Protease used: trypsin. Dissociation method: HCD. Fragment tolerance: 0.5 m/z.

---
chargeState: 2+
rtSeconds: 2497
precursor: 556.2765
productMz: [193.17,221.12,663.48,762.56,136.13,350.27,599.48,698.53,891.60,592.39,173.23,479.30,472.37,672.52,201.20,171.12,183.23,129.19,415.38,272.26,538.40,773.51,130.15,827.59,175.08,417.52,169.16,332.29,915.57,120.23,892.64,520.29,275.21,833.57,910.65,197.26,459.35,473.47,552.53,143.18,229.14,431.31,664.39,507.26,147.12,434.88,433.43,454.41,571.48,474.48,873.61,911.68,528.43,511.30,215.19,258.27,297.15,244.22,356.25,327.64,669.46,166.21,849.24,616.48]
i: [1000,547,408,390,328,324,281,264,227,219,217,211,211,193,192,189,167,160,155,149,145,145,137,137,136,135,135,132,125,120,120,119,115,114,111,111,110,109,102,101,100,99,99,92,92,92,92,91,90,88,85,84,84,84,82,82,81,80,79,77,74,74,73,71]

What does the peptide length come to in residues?
10 amino acid residues.

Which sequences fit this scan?
GYEVALM[Oxidation]GQK - near certain

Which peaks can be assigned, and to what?
129.19	y1-H2O
136.13	immonium Y
147.12	y1
193.17	a2
221.12	b2
258.27	y2-NH3
275.21	y2
332.29	y3 or b3-H2O
350.27	b3
431.31	b4-H2O
479.30	y4
520.29	b5
592.39	y5
616.48	b6-NH3
663.48	y6
664.39	y6 M+1
762.56	y7
873.61	y8-H2O
891.60	y8
892.64	y8 M+1

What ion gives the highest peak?
The peak at m/z 193.17 is assigned to a2, which represents the first 2 residues (GY), charge 1+, minus CO.